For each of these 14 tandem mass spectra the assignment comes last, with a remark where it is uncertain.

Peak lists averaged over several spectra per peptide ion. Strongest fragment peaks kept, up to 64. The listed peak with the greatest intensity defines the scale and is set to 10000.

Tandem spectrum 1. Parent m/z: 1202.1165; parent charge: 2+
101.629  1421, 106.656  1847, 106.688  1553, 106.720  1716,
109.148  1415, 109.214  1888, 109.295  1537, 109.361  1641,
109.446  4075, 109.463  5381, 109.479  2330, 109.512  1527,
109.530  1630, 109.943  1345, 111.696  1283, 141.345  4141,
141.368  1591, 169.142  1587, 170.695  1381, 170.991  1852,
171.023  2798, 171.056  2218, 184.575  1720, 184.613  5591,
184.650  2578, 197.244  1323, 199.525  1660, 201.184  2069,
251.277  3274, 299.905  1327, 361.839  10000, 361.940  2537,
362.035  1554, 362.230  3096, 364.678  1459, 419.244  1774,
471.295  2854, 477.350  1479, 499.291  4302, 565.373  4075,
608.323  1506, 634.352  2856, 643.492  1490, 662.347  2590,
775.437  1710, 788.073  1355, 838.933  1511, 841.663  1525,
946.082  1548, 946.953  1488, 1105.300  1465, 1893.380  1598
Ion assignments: {"499.291": "b2", "362.230": "b1", "634.352": "a3", "471.295": "a2", "662.347": "b3", "775.437": "b4"}
Candidates: {"(itraq8)-GHYLNATAGTC(cam)EEMIK(itraq8)": 0.90}
Intensity explained: 15%
Order not shown by the fragments: N5-K16

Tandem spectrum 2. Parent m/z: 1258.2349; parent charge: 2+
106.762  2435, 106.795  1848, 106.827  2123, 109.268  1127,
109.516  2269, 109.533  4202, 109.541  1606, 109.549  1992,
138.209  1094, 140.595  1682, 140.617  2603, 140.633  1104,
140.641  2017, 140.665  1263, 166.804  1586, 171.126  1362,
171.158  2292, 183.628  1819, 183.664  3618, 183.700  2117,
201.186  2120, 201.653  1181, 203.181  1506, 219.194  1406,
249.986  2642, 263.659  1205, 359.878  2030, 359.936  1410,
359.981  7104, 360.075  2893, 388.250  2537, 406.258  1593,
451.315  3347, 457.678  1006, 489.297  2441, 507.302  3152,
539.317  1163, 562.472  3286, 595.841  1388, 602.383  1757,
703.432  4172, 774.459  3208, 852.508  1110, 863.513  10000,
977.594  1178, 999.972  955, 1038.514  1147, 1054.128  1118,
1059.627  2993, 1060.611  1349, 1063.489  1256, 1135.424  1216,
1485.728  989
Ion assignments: {"863.513": "b6", "703.432": "b4-H2O", "451.315": "y1", "774.459": "b5-H2O", "507.302": "b2", "1059.627": "b8-H2O", "489.297": "b2-H2O", "602.383": "b3-H2O", "406.258": "b1", "852.508": "y6"}
Candidates: {"(itraq8)-TTLTAALTMALASIGSSVAK(itraq8)": 0.90}
Intensity explained: 29%
Order not shown by the fragments: L3-A6, L7-I14, G15-A19

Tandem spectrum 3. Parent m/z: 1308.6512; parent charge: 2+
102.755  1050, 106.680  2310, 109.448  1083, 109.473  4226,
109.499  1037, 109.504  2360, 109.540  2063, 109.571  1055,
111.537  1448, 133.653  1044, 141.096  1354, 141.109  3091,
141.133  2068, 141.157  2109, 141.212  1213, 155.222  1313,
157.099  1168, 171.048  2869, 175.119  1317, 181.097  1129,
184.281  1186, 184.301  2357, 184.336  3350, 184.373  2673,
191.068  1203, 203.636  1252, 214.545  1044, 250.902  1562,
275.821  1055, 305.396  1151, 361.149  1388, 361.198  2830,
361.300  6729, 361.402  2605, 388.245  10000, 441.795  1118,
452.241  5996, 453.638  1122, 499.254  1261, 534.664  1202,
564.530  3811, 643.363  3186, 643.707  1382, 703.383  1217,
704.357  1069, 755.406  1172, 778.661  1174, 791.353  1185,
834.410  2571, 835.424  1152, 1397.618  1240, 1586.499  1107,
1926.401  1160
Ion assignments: {"452.241": "b1", "643.363": "b4-CH4SO", "834.410": "y7", "175.119": "y1", "703.383": "y6", "835.424": "y7 isotope"}
Candidates: {"(itraq8)-M(ox)PSAVGYQPTLSTEMGTLQER": 0.60}

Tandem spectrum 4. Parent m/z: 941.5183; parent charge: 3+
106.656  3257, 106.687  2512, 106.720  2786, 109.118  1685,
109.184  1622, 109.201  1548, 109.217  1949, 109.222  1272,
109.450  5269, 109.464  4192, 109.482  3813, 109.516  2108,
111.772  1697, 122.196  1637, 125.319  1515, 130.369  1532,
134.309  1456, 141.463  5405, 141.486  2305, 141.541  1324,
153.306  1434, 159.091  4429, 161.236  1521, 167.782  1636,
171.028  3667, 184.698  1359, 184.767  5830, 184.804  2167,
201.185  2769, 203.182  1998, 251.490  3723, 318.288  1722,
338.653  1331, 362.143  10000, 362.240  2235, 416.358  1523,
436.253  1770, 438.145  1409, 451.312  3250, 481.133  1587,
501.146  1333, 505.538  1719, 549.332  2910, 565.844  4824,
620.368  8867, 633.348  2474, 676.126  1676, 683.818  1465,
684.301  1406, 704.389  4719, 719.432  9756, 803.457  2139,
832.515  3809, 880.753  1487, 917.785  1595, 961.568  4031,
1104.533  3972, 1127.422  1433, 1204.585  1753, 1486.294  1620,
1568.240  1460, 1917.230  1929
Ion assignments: {"719.432": "b4", "620.368": "b3", "159.091": "imm. W", "961.568": "b6", "832.515": "b5", "451.312": "y1", "549.332": "b2", "436.253": "b1"}
Candidates: {"(itraq8)-MLAVLEQN(deam)ILWVNPDC(cam)GLK(itraq8)": 0.45, "(itraq8)-MLAVLEQ(deam)NILWVNPDC(cam)GLK(itraq8)": 0.25, "(itraq8)-MLAVLEQNILWVN(deam)PDC(cam)GLK(itraq8)": 0.20}
Too few site-determining ions to place the modification firmly.

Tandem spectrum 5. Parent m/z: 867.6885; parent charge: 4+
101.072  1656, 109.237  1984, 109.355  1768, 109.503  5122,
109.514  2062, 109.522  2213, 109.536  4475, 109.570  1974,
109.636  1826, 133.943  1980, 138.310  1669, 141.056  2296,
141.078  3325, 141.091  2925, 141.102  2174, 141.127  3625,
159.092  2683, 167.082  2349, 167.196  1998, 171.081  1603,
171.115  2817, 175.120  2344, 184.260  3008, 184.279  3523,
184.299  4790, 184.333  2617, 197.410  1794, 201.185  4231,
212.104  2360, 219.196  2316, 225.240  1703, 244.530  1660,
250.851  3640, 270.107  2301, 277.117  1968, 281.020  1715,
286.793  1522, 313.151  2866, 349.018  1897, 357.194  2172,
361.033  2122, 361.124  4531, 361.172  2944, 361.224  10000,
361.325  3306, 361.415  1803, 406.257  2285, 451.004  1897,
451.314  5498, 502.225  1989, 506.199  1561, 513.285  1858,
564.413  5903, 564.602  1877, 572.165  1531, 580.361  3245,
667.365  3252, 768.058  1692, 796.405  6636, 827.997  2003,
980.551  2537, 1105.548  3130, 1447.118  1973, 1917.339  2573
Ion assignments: {"796.405": "b4", "451.314": "y1", "667.365": "b3", "580.361": "y2", "159.092": "imm. W", "406.257": "b1", "101.072": "imm. Q"}
Candidates: {"(itraq8)-TFNEALDTTQTVIWN(deam)GPMGVFEMEK(itraq8)": 0.75, "(itraq8)-TFNEALDTTQ(deam)TVIWNGPMGVFEMEK(itraq8)": 0.15}
Too few site-determining ions to place the modification firmly.

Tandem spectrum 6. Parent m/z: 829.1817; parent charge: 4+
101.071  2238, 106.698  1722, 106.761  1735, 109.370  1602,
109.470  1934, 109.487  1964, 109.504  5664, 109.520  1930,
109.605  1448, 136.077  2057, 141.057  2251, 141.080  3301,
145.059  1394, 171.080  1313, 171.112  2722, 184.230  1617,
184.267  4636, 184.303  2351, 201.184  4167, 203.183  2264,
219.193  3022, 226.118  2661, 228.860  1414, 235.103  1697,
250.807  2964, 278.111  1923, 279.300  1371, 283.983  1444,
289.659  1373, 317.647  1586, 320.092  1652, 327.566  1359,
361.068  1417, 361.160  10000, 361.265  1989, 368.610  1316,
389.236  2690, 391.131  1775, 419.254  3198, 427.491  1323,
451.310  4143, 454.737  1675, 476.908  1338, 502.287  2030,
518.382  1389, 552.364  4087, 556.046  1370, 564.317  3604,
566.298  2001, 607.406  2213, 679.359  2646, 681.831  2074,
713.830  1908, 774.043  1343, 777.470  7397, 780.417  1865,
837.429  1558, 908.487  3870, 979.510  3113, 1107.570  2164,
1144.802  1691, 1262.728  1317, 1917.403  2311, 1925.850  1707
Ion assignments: {"777.470": "y4", "451.310": "y1", "552.364": "y2", "908.487": "b6", "419.254": "b1", "979.510": "b7", "389.236": "y4++", "679.359": "b3", "101.071": "imm. Q", "1107.570": "b8", "502.287": "y6-H2O++", "566.298": "b2", "780.417": "b4", "837.429": "b5"}
Candidates: {"(itraq8)-NM(ox)ITGAAQMDGAILVVSGADGPM(ox)PQTK(itraq8)": 0.75, "(itraq8)-NM(ox)ITGAAQM(ox)DGAILVVSGADGPMPQTK(itraq8)": 0.15}
Too few site-determining ions to place the modification firmly.

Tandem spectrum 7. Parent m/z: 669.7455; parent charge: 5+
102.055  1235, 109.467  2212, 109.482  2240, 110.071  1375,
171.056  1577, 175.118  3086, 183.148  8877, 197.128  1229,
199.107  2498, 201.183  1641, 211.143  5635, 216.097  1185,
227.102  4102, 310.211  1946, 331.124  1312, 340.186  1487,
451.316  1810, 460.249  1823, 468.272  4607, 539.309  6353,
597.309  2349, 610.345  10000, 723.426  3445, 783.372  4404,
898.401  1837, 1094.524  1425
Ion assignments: {"610.345": "b3", "183.148": "internal PI-CO", "539.309": "b2", "211.143": "internal PI", "468.272": "b1", "783.372": "y7", "227.102": "internal EP", "723.426": "b4", "175.118": "y1", "199.107": "internal EP-CO", "597.309": "y5", "310.211": "internal LVP", "898.401": "y8", "460.249": "y4", "340.186": "internal PEI", "1094.524": "y10-CH4SO", "110.071": "imm. H", "331.124": "internal SQD", "102.055": "imm. E", "197.128": "internal VP", "216.097": "internal SQ"}
Candidates: {"(itraq8)-YAAISQDSGLVPIVEPEIM(ox)LDGEHGIDR": 0.90}
Intensity explained: 88%
Order not shown by the fragments: S5-L20, G22-E23, G25-D27

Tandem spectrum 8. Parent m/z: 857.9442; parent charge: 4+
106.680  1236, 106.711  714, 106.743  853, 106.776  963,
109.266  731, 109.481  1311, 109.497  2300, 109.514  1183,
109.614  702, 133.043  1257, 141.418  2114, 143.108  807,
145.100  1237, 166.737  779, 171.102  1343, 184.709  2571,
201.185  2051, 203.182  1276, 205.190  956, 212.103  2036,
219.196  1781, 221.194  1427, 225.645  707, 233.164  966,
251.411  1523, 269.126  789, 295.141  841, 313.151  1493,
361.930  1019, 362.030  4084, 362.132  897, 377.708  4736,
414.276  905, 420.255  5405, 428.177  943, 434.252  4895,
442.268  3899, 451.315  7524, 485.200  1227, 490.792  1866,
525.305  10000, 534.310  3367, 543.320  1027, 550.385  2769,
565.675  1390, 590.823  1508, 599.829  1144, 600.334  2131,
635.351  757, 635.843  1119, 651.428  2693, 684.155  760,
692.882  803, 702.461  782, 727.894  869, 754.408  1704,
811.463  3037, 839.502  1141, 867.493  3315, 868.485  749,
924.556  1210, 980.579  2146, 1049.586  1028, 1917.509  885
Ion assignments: {"525.305": "b2-H2O", "451.315": "y1", "434.252": "b6++", "377.708": "b5++", "442.268": "b1", "534.310": "b8++", "867.493": "b6", "811.463": "y4", "550.385": "y2", "651.428": "y3", "980.579": "b7", "600.334": "b3", "212.103": "internal PN", "490.792": "b7++", "754.408": "b5", "590.823": "b9-H2O++", "313.151": "internal PNT", "133.043": "imm. C(cam)", "485.200": "internal PNTN(deam)G", "924.556": "y5", "599.829": "b9++", "839.502": "a6", "635.843": "b10++ isotope", "1049.586": "b8-H2O", "543.320": "b2", "428.177": "internal PNTN(deam)", "414.276": "a1", "727.894": "b12++", "295.141": "internal FF", "269.126": "internal GPN", "635.351": "b10++", "868.485": "b6 isotope"}
Candidates: {"(itraq8)-HTGPGILSMANAGPNTN(deam)GSQFFIC(cam)TVK(itraq8)": 0.65, "(itraq8)-HTGPGILSMANAGPN(deam)TNGSQFFIC(cam)TVK(itraq8)": 0.15, "(itraq8)-HTGPGILSMANAGPNTNGSQ(deam)FFIC(cam)TVK(itraq8)": 0.10, "(itraq8)-HTGPGILSMAN(deam)AGPNTNGSQFFIC(cam)TVK(itraq8)": 0.05}
Too few site-determining ions to place the modification firmly.

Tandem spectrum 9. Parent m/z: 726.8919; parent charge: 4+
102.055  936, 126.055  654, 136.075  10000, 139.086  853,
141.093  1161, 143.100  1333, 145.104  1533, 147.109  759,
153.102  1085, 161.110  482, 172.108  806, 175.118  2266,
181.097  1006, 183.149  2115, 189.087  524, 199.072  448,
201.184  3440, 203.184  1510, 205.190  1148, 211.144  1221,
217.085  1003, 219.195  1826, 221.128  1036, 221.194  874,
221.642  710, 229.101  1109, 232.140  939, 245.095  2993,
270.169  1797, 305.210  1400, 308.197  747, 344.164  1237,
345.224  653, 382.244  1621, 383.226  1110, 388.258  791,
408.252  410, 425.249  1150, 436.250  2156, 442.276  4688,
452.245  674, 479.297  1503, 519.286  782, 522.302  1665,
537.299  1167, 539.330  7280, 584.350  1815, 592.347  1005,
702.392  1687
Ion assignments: {"136.075": "imm. Y", "539.330": "y5", "442.276": "y4", "245.095": "internal PM(ox)", "175.118": "y1", "436.250": "b1", "183.149": "internal PL-CO", "584.350": "b5++", "270.169": "y5++", "702.392": "y6", "522.302": "y5-NH3", "305.210": "tag ion", "344.164": "internal PM(ox)V", "211.144": "internal PL", "537.299": "b2", "425.249": "y4-NH3", "217.085": "internal SE", "232.140": "y2", "102.055": "imm. E", "519.286": "b2-H2O", "308.197": "internal PPL", "221.642": "y4++", "345.224": "y3", "189.087": "internal SE-CO", "199.072": "internal SE-H2O"}
Candidates: {"(itraq8)-MTPTK(itraq8)PM(ox)VVETFSEYPPLGR": 0.90}
Intensity explained: 65%
Order not shown by the fragments: P3-K5, P6-E14

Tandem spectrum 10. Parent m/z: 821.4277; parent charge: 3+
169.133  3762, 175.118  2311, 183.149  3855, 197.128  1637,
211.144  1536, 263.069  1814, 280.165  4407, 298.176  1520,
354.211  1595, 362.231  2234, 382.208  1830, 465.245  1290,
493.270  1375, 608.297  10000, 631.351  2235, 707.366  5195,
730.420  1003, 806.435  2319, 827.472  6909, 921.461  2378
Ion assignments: {"608.297": "b3", "827.472": "y9", "707.366": "b4", "280.165": "internal PLS-H2O", "183.149": "internal PL-CO", "169.133": "internal VP-CO", "921.461": "b6", "806.435": "b5", "175.118": "y1", "631.351": "y7", "362.231": "b1", "382.208": "internal GNPL", "263.069": "internal DM(ox)", "197.128": "internal VP", "211.144": "internal PL", "298.176": "internal PLS", "493.270": "b2", "730.420": "y8"}
Candidates: {"(itraq8)-GMDVVDM(ox)GNPLSVPVGGATLGR": 0.90}
Intensity explained: 95%
Order not shown by the fragments: M7-V13, G16-G21

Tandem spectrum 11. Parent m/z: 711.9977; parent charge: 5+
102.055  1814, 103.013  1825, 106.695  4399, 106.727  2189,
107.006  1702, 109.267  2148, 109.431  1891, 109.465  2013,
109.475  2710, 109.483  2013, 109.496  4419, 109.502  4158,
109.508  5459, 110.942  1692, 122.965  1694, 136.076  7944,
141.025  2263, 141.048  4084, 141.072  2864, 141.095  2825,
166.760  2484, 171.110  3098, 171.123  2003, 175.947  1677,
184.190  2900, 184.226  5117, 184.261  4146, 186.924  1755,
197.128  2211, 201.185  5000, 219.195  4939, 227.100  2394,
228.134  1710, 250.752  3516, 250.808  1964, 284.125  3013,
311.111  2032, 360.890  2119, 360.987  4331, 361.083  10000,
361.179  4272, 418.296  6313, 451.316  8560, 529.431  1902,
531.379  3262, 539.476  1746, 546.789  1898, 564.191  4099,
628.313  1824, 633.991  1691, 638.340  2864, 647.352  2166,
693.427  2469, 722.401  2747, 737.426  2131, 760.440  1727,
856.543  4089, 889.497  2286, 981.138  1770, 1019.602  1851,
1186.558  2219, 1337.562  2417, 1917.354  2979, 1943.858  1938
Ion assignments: {"451.316": "y1", "136.076": "imm. Y", "418.296": "b1", "856.543": "b5", "531.379": "b2", "1019.602": "b6", "102.055": "imm. E"}
Candidates: {"(itraq8)-LLEPVYM(ox)VEIQAPEGALGGIYSVLNQK(itraq8)": 0.60}

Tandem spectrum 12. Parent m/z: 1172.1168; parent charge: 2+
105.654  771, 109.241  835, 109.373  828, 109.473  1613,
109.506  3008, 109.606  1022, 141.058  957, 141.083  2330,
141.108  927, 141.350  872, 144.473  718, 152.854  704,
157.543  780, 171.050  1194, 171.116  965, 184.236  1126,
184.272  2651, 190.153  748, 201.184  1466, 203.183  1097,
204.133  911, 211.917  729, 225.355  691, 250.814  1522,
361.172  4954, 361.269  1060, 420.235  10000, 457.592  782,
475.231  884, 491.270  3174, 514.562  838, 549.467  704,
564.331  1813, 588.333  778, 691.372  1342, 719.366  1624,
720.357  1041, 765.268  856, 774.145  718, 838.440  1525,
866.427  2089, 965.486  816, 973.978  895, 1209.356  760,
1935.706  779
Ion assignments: {"420.235": "b1", "491.270": "b2", "866.427": "b5", "719.366": "b4", "838.440": "a5", "691.372": "a4", "720.357": "b4 isotope", "475.231": "internal PMFV", "965.486": "b6", "588.333": "b3"}
Candidates: {"(itraq8)-DAPMFVVGVNEHEYK(itraq8)": 0.90}
Intensity explained: 35%
Order not shown by the fragments: V7-K15

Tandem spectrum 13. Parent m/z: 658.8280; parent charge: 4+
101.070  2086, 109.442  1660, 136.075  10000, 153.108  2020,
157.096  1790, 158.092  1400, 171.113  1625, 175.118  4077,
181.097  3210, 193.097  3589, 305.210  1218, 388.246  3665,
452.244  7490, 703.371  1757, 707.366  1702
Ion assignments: {"136.075": "imm. Y", "452.244": "b1", "175.118": "y1", "101.070": "imm. Q", "157.096": "internal VG", "703.371": "y6", "707.366": "b4", "171.113": "internal AV", "158.092": "y1-NH3", "305.210": "tag ion"}
Candidates: {"(itraq8)-M(ox)PSAVGYQPTLSTEM(ox)GTLQER": 0.60}

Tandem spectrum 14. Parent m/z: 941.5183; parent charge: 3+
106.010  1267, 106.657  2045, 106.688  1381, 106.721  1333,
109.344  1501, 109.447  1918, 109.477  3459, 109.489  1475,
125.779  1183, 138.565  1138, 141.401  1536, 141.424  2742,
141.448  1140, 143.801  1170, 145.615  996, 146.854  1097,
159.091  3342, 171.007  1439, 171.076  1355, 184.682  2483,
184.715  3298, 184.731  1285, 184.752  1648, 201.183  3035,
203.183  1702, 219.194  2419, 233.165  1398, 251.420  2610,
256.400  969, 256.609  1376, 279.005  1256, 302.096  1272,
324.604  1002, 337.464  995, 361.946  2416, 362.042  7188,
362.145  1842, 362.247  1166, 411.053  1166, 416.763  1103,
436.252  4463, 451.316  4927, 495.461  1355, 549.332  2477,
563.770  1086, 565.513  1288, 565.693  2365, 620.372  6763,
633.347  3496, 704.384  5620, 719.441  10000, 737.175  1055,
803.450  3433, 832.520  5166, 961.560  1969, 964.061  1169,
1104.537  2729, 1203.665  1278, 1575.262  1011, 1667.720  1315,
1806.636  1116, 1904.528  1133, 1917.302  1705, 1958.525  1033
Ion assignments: {"719.441": "b4", "620.372": "b3", "832.520": "b5", "451.316": "y1", "436.252": "b1", "159.091": "imm. W", "549.332": "b2", "961.560": "b6", "1203.665": "b8"}
Candidates: {"(itraq8)-MLAVLEQNILWVN(deam)PDC(cam)GLK(itraq8)": 0.75, "(itraq8)-MLAVLEQN(deam)ILWVNPDC(cam)GLK(itraq8)": 0.10}
Too few site-determining ions to place the modification firmly.

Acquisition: Species of origin: Arabidopsis thaliana. Precursors were fragmented using HCD.